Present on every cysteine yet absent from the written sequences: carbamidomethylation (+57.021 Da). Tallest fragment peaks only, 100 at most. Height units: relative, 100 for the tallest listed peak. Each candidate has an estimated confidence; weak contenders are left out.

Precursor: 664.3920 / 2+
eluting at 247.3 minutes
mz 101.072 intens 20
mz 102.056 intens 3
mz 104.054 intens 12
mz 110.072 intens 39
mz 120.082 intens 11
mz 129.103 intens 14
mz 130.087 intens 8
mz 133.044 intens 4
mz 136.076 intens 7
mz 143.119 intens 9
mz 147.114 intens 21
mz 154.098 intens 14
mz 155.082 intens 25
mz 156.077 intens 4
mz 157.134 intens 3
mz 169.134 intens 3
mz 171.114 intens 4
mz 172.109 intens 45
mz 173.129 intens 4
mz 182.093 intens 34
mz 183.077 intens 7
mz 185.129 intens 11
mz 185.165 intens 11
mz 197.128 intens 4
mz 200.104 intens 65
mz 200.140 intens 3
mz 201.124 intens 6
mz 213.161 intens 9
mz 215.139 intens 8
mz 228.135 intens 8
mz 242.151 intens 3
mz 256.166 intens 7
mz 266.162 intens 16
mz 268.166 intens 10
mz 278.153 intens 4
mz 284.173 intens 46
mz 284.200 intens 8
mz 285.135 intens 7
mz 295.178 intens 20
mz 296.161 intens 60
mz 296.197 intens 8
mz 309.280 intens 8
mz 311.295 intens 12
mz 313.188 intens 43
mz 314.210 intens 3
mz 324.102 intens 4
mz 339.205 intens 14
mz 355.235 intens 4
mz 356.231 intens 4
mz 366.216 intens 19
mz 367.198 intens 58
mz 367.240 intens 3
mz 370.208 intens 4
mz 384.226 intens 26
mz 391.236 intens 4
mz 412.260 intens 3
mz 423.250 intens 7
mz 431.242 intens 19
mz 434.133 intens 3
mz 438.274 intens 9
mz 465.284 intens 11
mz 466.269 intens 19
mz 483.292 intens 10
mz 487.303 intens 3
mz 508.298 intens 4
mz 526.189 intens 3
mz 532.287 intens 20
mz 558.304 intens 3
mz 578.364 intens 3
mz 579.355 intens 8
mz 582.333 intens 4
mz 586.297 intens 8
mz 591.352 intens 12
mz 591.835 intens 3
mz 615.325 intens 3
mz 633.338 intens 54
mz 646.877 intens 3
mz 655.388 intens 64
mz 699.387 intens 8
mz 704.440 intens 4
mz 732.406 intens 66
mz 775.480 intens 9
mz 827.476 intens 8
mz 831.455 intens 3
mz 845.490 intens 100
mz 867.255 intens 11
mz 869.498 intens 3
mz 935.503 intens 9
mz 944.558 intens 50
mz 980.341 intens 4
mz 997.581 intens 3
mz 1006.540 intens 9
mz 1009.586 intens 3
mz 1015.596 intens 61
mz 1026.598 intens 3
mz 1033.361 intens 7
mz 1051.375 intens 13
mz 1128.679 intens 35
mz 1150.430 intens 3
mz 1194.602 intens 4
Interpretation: QALAVLVTTFHK
P(correct): 99%
Not ruled out: none in contention
Modified residues: none
Precursor mass error: +2.6 ppm
Explained intensity: 81%
Taxon: Homo sapiens
Residues the ladder does not order: Q1-A2
Labelled peaks:
mz,ion
845.49,y7
732.41,y6
200.10,b2
655.39,p-H2O++
1015.60,y9
296.16,b3-NH3
367.20,b4-NH3
633.34,y5
944.56,y8
284.17,y2
172.11,a2
313.19,b3
110.07,imm H
1128.68,y10
182.09,b2-H2O
384.23,b4
147.11,y1
295.18,b3-H2O
101.07,a1
532.29,y4
366.22,b4-H2O
431.24,y3
466.27,b5-NH3
266.16,y2-H2O
129.10,y1-H2O
591.35,y11-H2O++
120.08,imm F
185.17,VL-CO internal
465.28,b5-H2O
185.13,AL internal
483.29,b5
213.16,VL internal
143.12,AV-CO internal
579.36,b6-NH3
130.09,y1-NH3
827.48,y7-H2O
284.20,LAV internal
296.20,LVT-H2O internal
256.17,ALA internal
183.08,b2-NH3
285.14,FH internal
423.25,y7++
201.12,VT internal
173.13,VT-CO internal
171.11,AV internal
355.24,ALAV internal
356.23,a4
508.30,y9++
582.33,b11-H2O++
578.36,b6-H2O
157.13,AL-CO internal
314.21,LVT internal
997.58,y9-H2O
615.33,y5-H2O
1026.60,b10-H2O

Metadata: Origin (species): Homo sapiens. Conditions of this sample: material: cell line; clinical group: cervical cancer; strain: ME180C13. Fragment ions were generated by HCD.